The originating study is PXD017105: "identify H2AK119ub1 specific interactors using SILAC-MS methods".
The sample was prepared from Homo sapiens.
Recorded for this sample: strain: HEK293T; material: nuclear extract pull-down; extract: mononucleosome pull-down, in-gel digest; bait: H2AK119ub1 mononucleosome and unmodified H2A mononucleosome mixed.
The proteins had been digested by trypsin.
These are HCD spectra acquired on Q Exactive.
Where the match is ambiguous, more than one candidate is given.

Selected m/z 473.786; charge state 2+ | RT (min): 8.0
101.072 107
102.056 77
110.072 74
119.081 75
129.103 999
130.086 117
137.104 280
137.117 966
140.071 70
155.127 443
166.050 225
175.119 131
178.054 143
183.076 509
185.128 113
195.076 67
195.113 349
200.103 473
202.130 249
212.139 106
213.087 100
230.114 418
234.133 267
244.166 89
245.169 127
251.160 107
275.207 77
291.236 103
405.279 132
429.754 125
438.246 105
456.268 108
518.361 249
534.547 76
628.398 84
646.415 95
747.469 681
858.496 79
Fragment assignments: {"155.127": "y1 +K[Label:13C(6)15N(2)]", "291.236": "y2 +K[Label:13C(6)15N(2)]", "405.279": "y3 +N", "518.361": "y4 +L", "646.415": "y5 +Q", "747.469": "y6 +T", "200.103": "b2 +AQ", "137.117": "y1-H2O", "858.496": "y7-NH3", "429.754": "y7-NH3(2+)", "183.076": "b2-NH3", "101.072": "imm. Q"}
Best match: AQTQLNK[Label:13C(6)15N(2)]K[Label:13C(6)15N(2)] [99%]
Elemental formula: C27[13C]12H71N9[15N]4O13
Monoisotopic mass: 945.5578 Da
Bond coverage: 6 of 7
Measured neutral mass: 945.557 Da
Order not shown by the fragments: A1-Q2